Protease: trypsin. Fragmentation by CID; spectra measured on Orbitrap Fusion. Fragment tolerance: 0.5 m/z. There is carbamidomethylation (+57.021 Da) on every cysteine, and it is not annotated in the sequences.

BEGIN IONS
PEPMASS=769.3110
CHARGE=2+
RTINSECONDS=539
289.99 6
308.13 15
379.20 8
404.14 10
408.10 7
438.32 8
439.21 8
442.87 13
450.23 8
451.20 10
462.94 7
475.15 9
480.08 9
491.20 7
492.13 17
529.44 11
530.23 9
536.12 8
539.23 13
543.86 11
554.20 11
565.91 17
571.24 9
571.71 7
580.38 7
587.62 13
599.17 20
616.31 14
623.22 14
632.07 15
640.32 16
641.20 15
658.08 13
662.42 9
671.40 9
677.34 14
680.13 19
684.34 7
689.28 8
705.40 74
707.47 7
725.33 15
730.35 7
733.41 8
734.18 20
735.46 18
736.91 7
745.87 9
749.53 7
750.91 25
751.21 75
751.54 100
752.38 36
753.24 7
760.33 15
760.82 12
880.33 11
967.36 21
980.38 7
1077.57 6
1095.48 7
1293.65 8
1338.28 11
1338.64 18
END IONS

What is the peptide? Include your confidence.
AQNEQSEADDTDSK - 99%

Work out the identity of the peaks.
450.23: y4, 680.13: y6 +DD, 751.54: y7 +A, 880.33: y8 +E, 967.36: y9 +S, 1095.48: y10 +Q, 1338.64: y12 +NE, 442.87: b4, 571.24: b5 +Q, 658.08: b6 +S, 554.20: b5-NH3, 640.32: b6-H2O, 734.18: y7-NH3 or y13++, 760.33: p-H2O++, 752.38: y7 isotope

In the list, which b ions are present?
b4, b5 and b6.

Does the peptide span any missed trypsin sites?
No.